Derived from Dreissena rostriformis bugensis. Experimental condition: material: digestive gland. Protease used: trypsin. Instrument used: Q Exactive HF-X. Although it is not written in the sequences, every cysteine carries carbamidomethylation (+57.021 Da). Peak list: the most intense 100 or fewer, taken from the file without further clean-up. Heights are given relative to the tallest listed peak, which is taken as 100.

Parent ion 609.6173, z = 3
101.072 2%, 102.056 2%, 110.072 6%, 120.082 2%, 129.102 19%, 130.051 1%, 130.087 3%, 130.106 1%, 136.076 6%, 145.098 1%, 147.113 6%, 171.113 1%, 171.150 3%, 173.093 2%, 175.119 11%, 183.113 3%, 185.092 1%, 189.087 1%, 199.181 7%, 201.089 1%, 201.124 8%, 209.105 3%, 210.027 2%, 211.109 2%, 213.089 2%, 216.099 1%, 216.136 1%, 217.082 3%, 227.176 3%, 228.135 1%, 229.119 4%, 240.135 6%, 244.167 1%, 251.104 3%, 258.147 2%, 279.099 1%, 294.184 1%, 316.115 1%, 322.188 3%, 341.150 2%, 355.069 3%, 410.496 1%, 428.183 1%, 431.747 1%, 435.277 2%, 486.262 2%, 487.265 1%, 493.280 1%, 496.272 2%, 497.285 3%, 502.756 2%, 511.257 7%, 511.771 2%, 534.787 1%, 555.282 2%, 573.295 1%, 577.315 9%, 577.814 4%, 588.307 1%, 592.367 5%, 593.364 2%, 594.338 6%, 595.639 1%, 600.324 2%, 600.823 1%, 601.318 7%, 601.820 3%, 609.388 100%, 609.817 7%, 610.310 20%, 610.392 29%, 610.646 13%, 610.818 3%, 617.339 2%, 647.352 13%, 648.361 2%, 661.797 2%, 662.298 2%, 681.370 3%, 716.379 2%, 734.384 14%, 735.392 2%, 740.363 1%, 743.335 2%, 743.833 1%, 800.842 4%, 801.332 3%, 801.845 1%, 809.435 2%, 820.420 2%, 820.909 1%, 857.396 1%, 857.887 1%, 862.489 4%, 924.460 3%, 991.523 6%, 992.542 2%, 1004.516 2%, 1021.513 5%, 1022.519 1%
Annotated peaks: 101.07 [Q immonium]; 129.10 [y1-H2O]; 130.09 [y1-NH3]; 130.11 [y1-H2O+i]; 136.08 [Y immonium]; 147.11 [y1]; 199.18 [a2]; 227.18 [b2]; 258.15 [y2-NH3]; 600.32 [y5-NH3]; 617.34 [y5]; 661.80 [y11^2]; 662.30 [y11^2+i]; 743.34 [y12^2]; 743.83 [y12^2+i]; 800.84 [y13^2]; 857.40 [y14^2]
Call: ILDYSCSQQDRDAQK
Certainty: 0.90
Error: +2.0 ppm
Matched intensity: 14%
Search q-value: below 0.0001
Measured neutral mass: 1825.830 Da
Order not shown by the fragments: S5-D10, R11-Q14